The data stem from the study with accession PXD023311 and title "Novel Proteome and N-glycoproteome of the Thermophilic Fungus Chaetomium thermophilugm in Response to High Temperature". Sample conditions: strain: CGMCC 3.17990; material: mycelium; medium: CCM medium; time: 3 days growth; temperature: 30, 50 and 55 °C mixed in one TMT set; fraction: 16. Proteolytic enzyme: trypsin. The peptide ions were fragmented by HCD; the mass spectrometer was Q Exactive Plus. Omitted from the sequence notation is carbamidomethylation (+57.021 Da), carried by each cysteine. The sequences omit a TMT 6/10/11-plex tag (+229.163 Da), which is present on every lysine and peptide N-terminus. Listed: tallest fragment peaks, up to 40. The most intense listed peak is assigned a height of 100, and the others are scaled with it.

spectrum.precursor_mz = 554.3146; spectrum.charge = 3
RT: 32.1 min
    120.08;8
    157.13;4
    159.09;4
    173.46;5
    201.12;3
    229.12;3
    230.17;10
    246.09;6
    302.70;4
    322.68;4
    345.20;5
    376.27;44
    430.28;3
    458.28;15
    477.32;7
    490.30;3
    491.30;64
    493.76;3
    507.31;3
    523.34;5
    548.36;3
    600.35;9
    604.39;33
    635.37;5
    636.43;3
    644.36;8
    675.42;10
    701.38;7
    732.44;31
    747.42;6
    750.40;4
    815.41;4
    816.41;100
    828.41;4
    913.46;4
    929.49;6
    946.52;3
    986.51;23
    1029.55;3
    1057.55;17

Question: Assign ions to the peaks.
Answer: y1 (376.27), y2 (491.30), y3 (604.39), y3²⁺ (302.70), y4 (675.42), y5 (732.44), b1 (345.20), b2 (458.28), b3 (644.36), b4 (701.38), b5 (816.41), b6 (929.49), b7 (986.51), b8 (1057.55), a2 (430.28), a8 (1029.55), int DI-CO (201.12), int DI (229.12), immonium W (159.09), cleaved tag (230.17)

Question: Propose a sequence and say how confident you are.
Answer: DIWGDIGALDK
Confidence: confident
Alternative assignments: none close

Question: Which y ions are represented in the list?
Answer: y1, y2, y3, y4 and y5.

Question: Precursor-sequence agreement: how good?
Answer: Since the calculated m/z is 554.3152, the error works out to -1.1 ppm.

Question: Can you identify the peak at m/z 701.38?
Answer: m/z: 701.38 | Ion: b4 | Description: the first 4 residues (DIWG), charge 1+